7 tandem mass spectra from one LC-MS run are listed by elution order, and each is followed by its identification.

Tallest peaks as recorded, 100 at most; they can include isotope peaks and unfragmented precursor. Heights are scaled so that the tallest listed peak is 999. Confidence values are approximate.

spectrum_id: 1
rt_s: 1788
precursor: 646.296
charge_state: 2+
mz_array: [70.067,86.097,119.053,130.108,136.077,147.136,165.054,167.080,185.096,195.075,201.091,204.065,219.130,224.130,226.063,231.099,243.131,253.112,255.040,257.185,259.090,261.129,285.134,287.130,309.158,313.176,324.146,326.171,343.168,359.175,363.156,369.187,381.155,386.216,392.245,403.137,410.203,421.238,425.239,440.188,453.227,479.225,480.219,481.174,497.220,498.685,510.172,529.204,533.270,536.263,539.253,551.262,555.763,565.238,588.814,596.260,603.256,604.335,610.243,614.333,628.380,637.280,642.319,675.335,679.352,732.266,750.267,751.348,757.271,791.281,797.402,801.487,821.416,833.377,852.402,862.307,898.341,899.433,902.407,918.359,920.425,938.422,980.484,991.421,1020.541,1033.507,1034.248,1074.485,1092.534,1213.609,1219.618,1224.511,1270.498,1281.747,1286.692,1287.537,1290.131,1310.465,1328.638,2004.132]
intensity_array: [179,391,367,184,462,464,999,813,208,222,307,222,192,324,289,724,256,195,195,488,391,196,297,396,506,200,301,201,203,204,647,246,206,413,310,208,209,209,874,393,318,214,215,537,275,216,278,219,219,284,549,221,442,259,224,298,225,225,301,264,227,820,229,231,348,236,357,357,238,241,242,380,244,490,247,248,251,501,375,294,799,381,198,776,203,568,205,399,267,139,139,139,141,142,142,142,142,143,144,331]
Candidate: EEIVAHDGSATY
Estimated confidence: 85%
Modified residues: none
Elemental formula: C55H82N14O22
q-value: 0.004
Residues the ladder does not order: V4-H6, D7-S9, A10-T11
Fragment matches:
86.10	imm. L/I
136.08	imm. Y
231.10	a2
259.09	b2
381.16	internal AHDG
453.23	b4-H2O
480.22	y5-H2O
555.76	b11 2+
637.28	p-H2O 2+
679.35	b6
833.38	b8-H2O
902.41	y9-H2O
920.43	y9
938.42	b9
1033.51	y10

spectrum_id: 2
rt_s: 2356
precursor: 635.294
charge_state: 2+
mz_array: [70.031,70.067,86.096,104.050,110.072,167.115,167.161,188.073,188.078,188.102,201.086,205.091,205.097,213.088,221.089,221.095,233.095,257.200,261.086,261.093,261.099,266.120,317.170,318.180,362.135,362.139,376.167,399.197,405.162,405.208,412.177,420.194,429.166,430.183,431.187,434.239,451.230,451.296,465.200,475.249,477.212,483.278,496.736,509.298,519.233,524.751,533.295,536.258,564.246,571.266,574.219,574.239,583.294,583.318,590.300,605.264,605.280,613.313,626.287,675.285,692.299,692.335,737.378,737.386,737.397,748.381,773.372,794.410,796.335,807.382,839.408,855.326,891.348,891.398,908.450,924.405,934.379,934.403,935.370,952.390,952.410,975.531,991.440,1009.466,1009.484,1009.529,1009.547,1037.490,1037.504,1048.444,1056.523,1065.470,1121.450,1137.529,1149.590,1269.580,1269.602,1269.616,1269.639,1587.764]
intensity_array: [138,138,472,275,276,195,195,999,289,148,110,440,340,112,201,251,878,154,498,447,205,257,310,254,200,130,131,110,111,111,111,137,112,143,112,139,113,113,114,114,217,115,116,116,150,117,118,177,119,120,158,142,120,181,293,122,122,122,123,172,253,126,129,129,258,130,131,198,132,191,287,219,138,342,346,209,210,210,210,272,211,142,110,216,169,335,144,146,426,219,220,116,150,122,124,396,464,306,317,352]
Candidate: METNGPGHQLW
Estimated confidence: 99%
Modified residues: none
Elemental formula: C55H80N16O17S
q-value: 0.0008
Residues the ladder does not order: M1-E2, P6-G7, H8-Q9
Fragment matches:
70.07	imm. P
86.10	imm. L/I
104.05	imm. M
110.07	imm. H
205.10	y1
233.10	a2
261.09	b2
318.18	y2
362.14	b3
496.74	y9-NH3 2+
583.29	y4
626.29	p-H2O 2+
737.38	y6
794.41	y7
891.40	y8-NH3
908.45	y8
924.41	a9
934.38	b9-H2O
935.37	b9-NH3
952.39	b9
1009.48	y9
1048.44	b10-NH3
1065.47	b10

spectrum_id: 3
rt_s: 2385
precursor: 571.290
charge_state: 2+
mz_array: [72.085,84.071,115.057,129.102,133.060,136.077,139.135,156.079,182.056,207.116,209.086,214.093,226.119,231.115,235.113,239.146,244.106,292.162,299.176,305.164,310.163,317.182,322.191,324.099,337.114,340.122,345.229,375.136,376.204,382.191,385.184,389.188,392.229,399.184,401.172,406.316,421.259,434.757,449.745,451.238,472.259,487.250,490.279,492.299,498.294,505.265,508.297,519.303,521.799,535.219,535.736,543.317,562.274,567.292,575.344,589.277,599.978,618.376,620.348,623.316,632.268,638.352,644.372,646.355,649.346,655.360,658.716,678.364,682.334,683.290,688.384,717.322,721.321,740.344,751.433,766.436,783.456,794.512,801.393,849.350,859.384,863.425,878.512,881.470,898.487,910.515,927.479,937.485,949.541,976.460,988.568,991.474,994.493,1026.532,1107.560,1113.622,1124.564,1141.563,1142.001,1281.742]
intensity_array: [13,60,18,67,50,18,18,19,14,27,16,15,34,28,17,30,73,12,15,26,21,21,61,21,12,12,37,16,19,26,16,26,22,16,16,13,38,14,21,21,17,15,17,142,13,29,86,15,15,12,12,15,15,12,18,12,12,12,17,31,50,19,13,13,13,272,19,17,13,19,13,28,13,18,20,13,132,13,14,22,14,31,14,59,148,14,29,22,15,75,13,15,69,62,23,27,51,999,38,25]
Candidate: DQDKYAVRF
Estimated confidence: 99%
Modified residues: none
Elemental formula: C51H76N14O16
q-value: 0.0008
Residues the ladder does not order: R8-F9
Fragment matches:
136.08	imm. Y
305.16	y2-NH3
322.19	y2
392.23	y6 2+
421.26	y3
449.75	y7 2+
490.28	internal YAVR
492.30	y4
505.27	y8-NH3 2+
632.27	b5-H2O
655.36	y5
721.32	b6
766.44	y6-NH3
783.46	y6
881.47	y7-NH3
898.49	y7
1026.53	y8

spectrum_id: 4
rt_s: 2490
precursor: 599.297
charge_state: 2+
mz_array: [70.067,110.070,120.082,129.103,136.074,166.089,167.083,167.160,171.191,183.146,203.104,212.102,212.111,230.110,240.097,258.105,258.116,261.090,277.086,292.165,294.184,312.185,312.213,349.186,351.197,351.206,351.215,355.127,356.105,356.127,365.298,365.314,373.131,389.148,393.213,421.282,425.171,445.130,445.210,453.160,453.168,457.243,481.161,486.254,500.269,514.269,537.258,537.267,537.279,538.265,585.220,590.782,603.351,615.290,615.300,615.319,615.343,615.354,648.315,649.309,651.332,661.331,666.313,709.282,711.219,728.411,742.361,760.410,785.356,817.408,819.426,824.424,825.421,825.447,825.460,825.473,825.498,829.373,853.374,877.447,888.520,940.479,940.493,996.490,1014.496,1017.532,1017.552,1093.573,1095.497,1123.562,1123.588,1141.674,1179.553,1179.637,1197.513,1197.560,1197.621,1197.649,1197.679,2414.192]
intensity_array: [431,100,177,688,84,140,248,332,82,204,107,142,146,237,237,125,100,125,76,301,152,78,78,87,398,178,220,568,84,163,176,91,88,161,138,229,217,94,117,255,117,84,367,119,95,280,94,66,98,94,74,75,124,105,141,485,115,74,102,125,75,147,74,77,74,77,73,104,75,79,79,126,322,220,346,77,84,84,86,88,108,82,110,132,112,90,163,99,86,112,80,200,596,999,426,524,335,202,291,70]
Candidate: QEDPITYKGF
Estimated confidence: 99%
Modified residues: none
Elemental formula: C55H80N12O18
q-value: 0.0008
Residues the ladder does not order: Q1-E2, K8-G9
Fragment matches:
70.07	imm. P
120.08	imm. F
136.07	imm. Y
166.09	y1
230.11	a2
240.10	b2-H2O
258.11	b2
349.19	internal YKG
351.21	y3
355.13	b3-H2O
356.11	b3-NH3
356.13	b3-H2O iso1
373.13	b3
393.21	internal TYK
453.16	b4-NH3
514.27	y4
590.78	p-NH3 2+
603.35	internal PITYK
615.32	y5
666.31	b6-H2O
728.41	y6
825.45	y7
829.37	b7-H2O
940.48	y8
1014.50	b9-H2O

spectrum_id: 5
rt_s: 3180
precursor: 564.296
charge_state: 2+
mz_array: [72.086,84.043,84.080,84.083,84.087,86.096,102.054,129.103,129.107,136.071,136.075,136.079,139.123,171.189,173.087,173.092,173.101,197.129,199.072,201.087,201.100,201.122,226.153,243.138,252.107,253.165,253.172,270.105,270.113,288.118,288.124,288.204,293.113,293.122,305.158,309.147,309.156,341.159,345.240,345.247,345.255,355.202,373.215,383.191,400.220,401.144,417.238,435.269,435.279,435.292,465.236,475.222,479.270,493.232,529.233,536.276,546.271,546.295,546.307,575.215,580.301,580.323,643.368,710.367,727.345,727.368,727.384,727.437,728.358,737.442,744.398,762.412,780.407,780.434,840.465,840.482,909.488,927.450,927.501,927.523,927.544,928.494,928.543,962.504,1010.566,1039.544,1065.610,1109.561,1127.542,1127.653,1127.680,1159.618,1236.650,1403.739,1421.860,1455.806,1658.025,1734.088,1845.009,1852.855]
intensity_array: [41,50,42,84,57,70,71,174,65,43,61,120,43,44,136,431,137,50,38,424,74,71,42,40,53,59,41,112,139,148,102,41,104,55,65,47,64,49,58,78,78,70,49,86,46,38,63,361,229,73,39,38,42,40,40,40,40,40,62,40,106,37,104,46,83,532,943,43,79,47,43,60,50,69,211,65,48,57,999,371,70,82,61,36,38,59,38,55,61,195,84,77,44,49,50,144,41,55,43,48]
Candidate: AESLYEIRF
Estimated confidence: 99%
Modified residues: none
Elemental formula: C52H78N12O16
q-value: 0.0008
Residues the ladder does not order: A1-E2, Y5-E6, I7-R8
Fragment matches:
86.10	imm. L/I
102.05	imm. E
136.08	imm. Y
173.09	a2
201.09	b2
270.11	b3-H2O
288.12	b3
305.16	y2-NH3
383.19	b4-H2O
435.27	y3
493.23	internal ESLY
546.31	y4-H2O
710.37	y5-NH3
727.38	y5
840.47	y6
909.49	y7-H2O
927.50	y7
962.50	b8

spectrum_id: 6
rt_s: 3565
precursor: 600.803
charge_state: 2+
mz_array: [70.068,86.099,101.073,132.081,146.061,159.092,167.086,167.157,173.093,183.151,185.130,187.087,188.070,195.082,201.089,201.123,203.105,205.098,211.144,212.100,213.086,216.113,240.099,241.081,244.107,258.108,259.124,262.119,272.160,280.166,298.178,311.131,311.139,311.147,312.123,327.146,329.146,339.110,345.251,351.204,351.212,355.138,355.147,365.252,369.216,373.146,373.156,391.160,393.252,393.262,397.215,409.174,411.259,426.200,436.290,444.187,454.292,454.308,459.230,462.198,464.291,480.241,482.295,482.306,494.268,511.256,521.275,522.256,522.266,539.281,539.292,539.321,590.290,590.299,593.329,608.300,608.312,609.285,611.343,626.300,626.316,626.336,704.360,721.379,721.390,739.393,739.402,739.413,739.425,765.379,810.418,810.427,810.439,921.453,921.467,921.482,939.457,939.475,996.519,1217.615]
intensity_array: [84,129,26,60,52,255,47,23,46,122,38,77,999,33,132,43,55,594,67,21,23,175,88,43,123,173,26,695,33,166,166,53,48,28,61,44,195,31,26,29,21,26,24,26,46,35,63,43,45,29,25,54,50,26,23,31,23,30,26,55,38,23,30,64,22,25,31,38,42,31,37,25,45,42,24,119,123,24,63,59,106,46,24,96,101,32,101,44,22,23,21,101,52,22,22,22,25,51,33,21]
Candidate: QEAPLSLAEGW
Estimated confidence: 99%
Modified residues: none
Elemental formula: C54H81N13O18
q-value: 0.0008
Residues the ladder does not order: Q1-E2
Fragment matches:
86.10	imm. L/I
101.07	a1
159.09	imm. W
173.09	internal EA-CO
183.15	internal PL-CO
185.13	internal LA
187.09	y1-H2O
201.09	internal EA
201.12	internal LS
205.10	y1
211.14	internal PL
240.10	b2-H2O
241.08	b2-NH3
244.11	y2-H2O
258.11	b2
262.12	y2
272.16	internal SLA
280.17	internal PLS-H2O
298.18	internal PLS
311.13	b3-H2O
312.12	b3-NH3
329.15	b3
369.22	internal APLS
373.15	y3-H2O
391.16	y3
409.17	b4-NH3
411.26	internal PLSL
426.20	b4
444.19	y4-H2O
462.20	y4
482.30	internal PLSLA
521.28	b5-H2O
522.26	b5-NH3
539.28	b5
608.30	b6-H2O
609.29	b6-NH3
611.34	internal PLSLAE
626.32	b6
721.39	b7-H2O
739.40	b7
810.44	b8
921.47	b9-H2O
939.48	b9
996.52	b10

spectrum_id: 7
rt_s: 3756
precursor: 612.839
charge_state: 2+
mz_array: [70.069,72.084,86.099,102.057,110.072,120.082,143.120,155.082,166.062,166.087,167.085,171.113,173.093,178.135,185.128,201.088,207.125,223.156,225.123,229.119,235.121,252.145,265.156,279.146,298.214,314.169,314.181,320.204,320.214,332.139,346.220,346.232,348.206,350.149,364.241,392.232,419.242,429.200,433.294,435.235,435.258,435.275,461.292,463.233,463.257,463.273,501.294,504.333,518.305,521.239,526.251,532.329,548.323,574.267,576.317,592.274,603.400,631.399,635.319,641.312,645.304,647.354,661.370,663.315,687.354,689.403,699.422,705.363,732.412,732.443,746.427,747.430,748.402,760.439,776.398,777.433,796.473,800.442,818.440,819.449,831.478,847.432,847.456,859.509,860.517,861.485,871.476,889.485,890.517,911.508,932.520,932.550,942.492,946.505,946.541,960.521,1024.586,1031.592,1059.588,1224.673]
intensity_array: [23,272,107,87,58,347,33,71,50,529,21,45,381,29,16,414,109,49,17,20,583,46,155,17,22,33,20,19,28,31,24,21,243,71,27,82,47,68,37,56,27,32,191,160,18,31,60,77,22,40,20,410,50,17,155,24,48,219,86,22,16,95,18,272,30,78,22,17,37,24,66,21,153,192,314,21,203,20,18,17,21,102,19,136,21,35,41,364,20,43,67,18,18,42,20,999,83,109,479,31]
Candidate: AELDPHILAVF
Estimated confidence: 99%
Modified residues: none
Elemental formula: C58H89N13O16
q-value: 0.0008
Residues the ladder does not order: A1-E2
Fragment matches:
102.06	imm. E
110.07	imm. H
120.08	imm. F
143.12	internal AV-CO
166.09	y1
171.11	internal AV
173.09	a2
185.13	internal LA
201.09	b2
207.13	internal PH-CO
229.12	internal LD
235.12	internal PH
265.16	y2
298.21	internal ILA
314.17	b3
348.21	internal PHI
350.15	internal DPH
429.20	b4
435.28	internal HILA
461.29	internal PHIL
463.23	internal LDPH
526.25	b5
532.33	internal PHILA
631.40	internal PHILAV
635.32	a6
645.30	b6-H2O
663.32	b6
699.42	y6
748.40	a7
776.40	b7
796.47	y7
861.49	a8
871.48	b8-H2O
889.49	b8
911.51	y8
932.52	a9
960.52	b9
1024.59	y9
1031.59	a10
1059.59	b10
1224.67	p

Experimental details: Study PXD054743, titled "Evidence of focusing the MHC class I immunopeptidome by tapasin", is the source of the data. Species of origin: Homo sapiens. Non-denaturing cell lysis, MHC class I immunoaffinity purification with pan-HLA class I antibody W6/32, acid elution of peptides, fractionation into 9 peptide pools per line; DDA on a SCIEX TripleTOF 5600+. Conditions of this sample: strain: LCL 721.220; material: B-lymphoblast cell line; genotype: HLA-B*44:02 with tapasin; extract: MHC class I immunoaffinity purified peptides, acid eluted; fraction: 7. The spectra come from peptides that were not subjected to protease digestion. Mass spectrometer: TripleTOF 5600.